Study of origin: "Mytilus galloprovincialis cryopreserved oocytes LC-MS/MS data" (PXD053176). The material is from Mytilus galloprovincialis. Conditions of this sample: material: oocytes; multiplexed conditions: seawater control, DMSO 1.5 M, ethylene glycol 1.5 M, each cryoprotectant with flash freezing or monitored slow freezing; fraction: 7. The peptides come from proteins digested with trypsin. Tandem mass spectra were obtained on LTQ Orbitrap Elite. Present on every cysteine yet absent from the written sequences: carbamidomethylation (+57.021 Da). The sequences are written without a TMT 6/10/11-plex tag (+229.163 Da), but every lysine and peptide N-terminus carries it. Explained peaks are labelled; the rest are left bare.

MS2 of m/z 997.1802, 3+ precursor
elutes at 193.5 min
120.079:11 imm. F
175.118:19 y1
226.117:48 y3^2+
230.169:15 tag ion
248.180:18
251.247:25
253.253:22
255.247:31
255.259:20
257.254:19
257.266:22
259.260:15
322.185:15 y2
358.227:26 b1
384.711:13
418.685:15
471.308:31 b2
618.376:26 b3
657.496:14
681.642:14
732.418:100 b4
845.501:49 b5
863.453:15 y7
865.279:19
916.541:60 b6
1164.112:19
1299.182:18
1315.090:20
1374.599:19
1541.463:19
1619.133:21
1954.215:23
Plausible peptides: {"QIFNLAIPQIDTNGNEELEIGEFR": "very likely, 90%"}
Modified residues: only the fixed ones; Elemental formula: C130[13C]4H210N33[15N]O43; Calculated monoisotopic mass: 2988.5396 Da; Share of listed intensity explained: 52%; Neutral mass: 2988.519 Da